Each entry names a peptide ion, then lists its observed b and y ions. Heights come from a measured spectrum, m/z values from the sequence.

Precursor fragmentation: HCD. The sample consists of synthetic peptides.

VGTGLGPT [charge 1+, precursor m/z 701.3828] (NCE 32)
- 217.118   1.00 <y2>
- 274.140   0.75 <y3>
- 428.250   0.24 <b5>
- 444.245   0.16 <y5>
- 485.272   0.17 <b6>
- 545.293   0.15 <y6>

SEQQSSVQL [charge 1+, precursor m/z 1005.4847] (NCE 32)
- 217.082   0.51 <b2>
- 260.160   0.44 <y2>
- 345.140   1.00 <b3>
- 359.229   0.08 <y3>
- 473.199   0.83 <b4>
- 560.231   0.56 <b5>
- 647.263   0.30 <b6>
- 746.332   0.16 <b7>

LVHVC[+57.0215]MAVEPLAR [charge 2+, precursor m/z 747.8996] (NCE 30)
- 175.119   0.09 <y1>
- 350.219   0.66 <b3>
- 449.287   0.17 <b4>
- 456.293   0.24 <y4>
- 585.336   0.10 <y5>
- 609.318   0.07 <b5>
- 641.823   0.94 <y11^2>
- 684.404   0.10 <y6>
- 691.358   0.09 <y12^2>
- 740.358   0.06 <b6>
- 755.441   0.21 <y7>
- 811.395   0.05 <b7>
- 886.482   0.24 <y8>
- 910.464   0.03 <b8>
- 1039.506   0.06 <b9>
- 1046.512   1.00 <y9>
- 1145.581   0.57 <y10>
- 1282.640   0.07 <y11>

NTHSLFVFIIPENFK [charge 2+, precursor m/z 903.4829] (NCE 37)
- 147.113   0.10 <y1>
- 216.098   0.03 <b2>
- 294.181   0.13 <y2>
- 353.157   0.18 <b3>
- 408.224   0.24 <y3>
- 440.189   0.21 <b4>
- 537.267   0.04 <y4>
- 553.273   0.08 <b5>
- 634.320   1.00 <y5>
- 700.341   0.18 <b6>
- 747.404   0.11 <y6>
- 799.410   0.17 <b7>
- 860.488   0.03 <y7>
- 946.478   0.12 <b8>
- 1007.556   0.06 <y8>
- 1059.562   0.02 <b9>

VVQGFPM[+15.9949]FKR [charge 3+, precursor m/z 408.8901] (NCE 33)
- 175.119   0.62 <y1>
- 199.144   0.19 <b2>
- 299.163   0.05 <y4^2>
- 303.214   0.08 <y2>
- 347.689   1.00 <y5^2>
- 421.223   0.07 <y6^2>
- 449.734   0.09 <y7^2>
- 450.282   0.31 <y3>
- 513.763   0.05 <y8^2>
- 597.318   0.21 <y4>
- 694.370   0.75 <y5>
- 841.439   0.09 <y6>
- 898.460   0.16 <y7>

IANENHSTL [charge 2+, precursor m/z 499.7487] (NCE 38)
- 132.102   0.26 <y1>
- 185.128   1.00 <b2>
- 233.150   0.16 <y2>
- 299.171   0.09 <b3>
- 320.182   0.03 <y3>
- 457.241   0.78 <y4>
- 571.283   0.32 <y5>
- 679.316   0.04 <b6>
- 700.326   0.16 <y6>
- 766.348   0.04 <b7>
- 814.369   0.50 <y7>
- 867.396   0.24 <b8>
- 885.406   0.67 <y8>

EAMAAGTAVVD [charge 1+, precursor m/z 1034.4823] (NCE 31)
- 201.087   0.39 <b2>
- 233.113   0.23 <y2>
- 332.127   0.68 <b3>
- 403.165   0.64 <b4>
- 474.202   0.66 <b5>
- 531.223   0.23 <b6>
- 632.271   0.75 <b7>
- 703.308   1.00 <b8>
- 802.376   0.43 <b9>

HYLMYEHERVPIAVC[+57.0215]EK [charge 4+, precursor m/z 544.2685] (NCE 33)
- 147.113   0.39 <y1>
- 273.131   0.45 <b4^2>
- 276.155   0.22 <y2>
- 301.130   0.75 <b2>
- 408.718   0.10 <y7^2>
- 414.214   0.45 <b3>
- 420.526   0.49 <b9^3>
- 436.186   0.79 <y3>
- 446.571   0.45 <y11^3>
- 453.549   0.39 <b10^3>
- 485.899   0.42 <b11^3>
- 487.713   0.10 <b7^2>
- 523.594   0.22 <b12^3>
- 535.254   0.55 <y4>
- 536.303   0.04 <y9^2>
- 545.254   0.55 <b4>
- 547.273   0.25 <b13^3>
- 587.620   0.04 <y14^3>
- 600.824   0.40 <y10^2>
- 606.292   1.00 <y5>
- 625.315   0.10 <y15^3>
- 630.285   0.49 <b9^2>
- 669.353   0.73 <y11^2>
- 679.669   0.09 <y16^3>
- 679.819   0.63 <b10^2>
- 708.317   0.28 <b5>
- 719.376   0.16 <y6>
- 728.346   0.12 <b11^2>
- 733.875   0.30 <y12^2>
- 784.888   0.28 <b12^2>
- 815.406   0.37 <y13^2>
- 816.428   0.34 <y7>
- 820.406   0.60 <b13^2>
- 837.360   0.18 <b6>
- 869.940   0.12 <b14^2>
- 880.927   0.45 <y14^2>
- 937.469   0.03 <y15^2>

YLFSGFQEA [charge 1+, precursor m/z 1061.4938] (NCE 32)
- 219.098   0.03 <y2>
- 277.155   1.00 <b2>
- 347.156   0.22 <y3>
- 424.223   0.21 <b3>
- 494.225   0.05 <y4>
- 511.255   0.07 <b4>
- 551.246   0.02 <y5>
- 568.277   0.25 <b5>
- 638.278   0.04 <y6>
- 715.345   0.09 <b6>
- 785.346   0.05 <y7>
- 843.404   0.05 <b7>
- 972.446   0.02 <b8>

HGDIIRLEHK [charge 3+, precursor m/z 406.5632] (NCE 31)
- 147.113   0.44 <y1>
- 195.088   0.37 <b2>
- 284.172   0.19 <y2>
- 310.115   0.37 <b3>
- 346.696   0.28 <b6^2>
- 403.238   0.09 <b7^2>
- 423.199   0.35 <b4>
- 454.787   0.13 <y7^2>
- 467.759   1.00 <b8^2>
- 512.301   0.08 <y8^2>
- 526.298   0.04 <y4>
- 536.283   0.54 <b5>
- 540.812   0.36 <y9^2>
- 682.399   0.03 <y5>
- 692.384   0.03 <b6>
- 805.468   0.03 <b7>
- 934.510   0.80 <b8>

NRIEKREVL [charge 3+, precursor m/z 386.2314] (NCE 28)
- 132.102   0.46 <y1>
- 231.170   0.03 <y2>
- 271.151   0.14 <b2>
- 322.708   0.11 <y5^2>
- 384.235   0.11 <b3>
- 399.241   0.14 <b6^2>
- 443.771   0.03 <y7^2>
- 463.762   1.00 <b7^2>
- 513.296   0.97 <b8^2>
- 516.314   0.11 <y4>
- 521.822   0.06 <y8^2>
- 644.409   0.09 <y5>
- 773.452   0.03 <y6>

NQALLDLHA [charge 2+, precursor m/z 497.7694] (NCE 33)
- 227.114   1.00 <y2>
- 228.116   0.06 <y4^2>
- 243.109   0.85 <b2>
- 314.146   0.44 <b3>
- 340.198   0.45 <y3>
- 341.200   0.09 <y6^2>
- 427.230   0.06 <b4>
- 455.225   0.43 <y4>
- 568.309   0.53 <y5>
- 681.393   0.52 <y6>
- 752.430   0.64 <y7>

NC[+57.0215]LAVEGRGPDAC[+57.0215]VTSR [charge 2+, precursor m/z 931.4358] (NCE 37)
- 175.119   0.27 <y1>
- 262.151   0.10 <y2>
- 275.081   0.66 <b2>
- 363.199   0.08 <y3>
- 388.165   0.46 <b3>
- 459.202   0.34 <b4>
- 462.267   0.06 <y4>
- 558.270   0.04 <b5>
- 559.772   0.03 <y10^2>
- 588.283   0.31 <y11^2>
- 622.298   0.04 <y5>
- 693.335   1.00 <y6>
- 794.399   0.06 <y15^2>
- 874.414   0.05 <y16^2>
- 900.436   0.15 <b8>
- 905.415   0.09 <y8>
- 962.436   0.39 <y9>
- 1169.537   0.62 <b11>
- 1240.574   0.04 <b12>

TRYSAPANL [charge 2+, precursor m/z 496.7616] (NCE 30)
- 132.102   0.13 <y1>
- 246.145   0.23 <y2>
- 258.156   0.03 <b2>
- 290.148   0.02 <b5^2>
- 338.674   0.26 <b6^2>
- 374.193   0.05 <b7^2>
- 414.235   0.13 <y4>
- 431.214   0.03 <b8^2>
- 508.251   0.05 <b4>
- 579.289   1.00 <b5>
- 747.378   0.58 <b7>
- 861.421   0.33 <b8>